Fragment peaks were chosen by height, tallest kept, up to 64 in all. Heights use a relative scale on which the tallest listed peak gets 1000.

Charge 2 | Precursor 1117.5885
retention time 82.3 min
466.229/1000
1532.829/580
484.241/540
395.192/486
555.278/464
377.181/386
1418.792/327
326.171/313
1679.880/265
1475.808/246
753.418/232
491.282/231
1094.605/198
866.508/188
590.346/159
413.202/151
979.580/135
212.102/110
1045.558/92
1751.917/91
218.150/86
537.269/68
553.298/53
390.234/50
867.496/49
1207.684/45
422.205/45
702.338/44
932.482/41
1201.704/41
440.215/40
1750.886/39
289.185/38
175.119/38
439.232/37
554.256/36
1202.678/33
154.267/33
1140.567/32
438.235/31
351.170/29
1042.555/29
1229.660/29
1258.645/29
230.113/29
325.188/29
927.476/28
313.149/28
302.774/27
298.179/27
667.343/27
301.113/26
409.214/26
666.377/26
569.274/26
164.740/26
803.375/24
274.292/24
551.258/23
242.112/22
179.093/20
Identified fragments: y2 = 218.150 | y3 = 289.185 | y4 = 390.234 | y5 = 491.282 | y6 = 590.346 | y7 = 753.418 | y8 = 866.508 | y9 = 979.580 | y10 = 1094.605 | y11 = 1207.684 | y13 = 1418.792 | y14 = 1475.808 | y15 = 1532.829 | y16 = 1679.880 | b3 = 326.171 | b4 = 413.202 | b5 = 484.241 | b6 = 555.278 | b7 = 702.338 | b12 = 1140.567 | b4-H2O = 395.192 | b5-H2O = 466.229 | b6-H2O = 537.269 | a3 = 298.179 | internal-PN = 212.102 | internal-SAA = 230.113 | internal-PNL = 325.188 | internal-SAAF = 377.181 | internal-PNLD = 440.215 | internal-PNLDI = 553.298 | internal-PNLDIL = 666.377
Proposed sequence: [Gln->pyro-Glu]-QITSAAFGGPNLDILYVTTAAK (confident)
Molecular formula: C102H160N24O32
Precursor error: -0.3 ppm
Share of listed intensity explained: 86%
Cleavages seen: 17 of 21
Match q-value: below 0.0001
Measured neutral mass: 2233.162 Da
Residues the ladder does not order: Q1-T3, P10-N11, A21-K22

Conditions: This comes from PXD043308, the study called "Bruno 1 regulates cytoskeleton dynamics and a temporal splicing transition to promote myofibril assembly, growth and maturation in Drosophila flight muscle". Organism: Drosophila melanogaster. The sample: material: flight muscle. Protease: trypsin. Instrument: Q Exactive HF, HCD.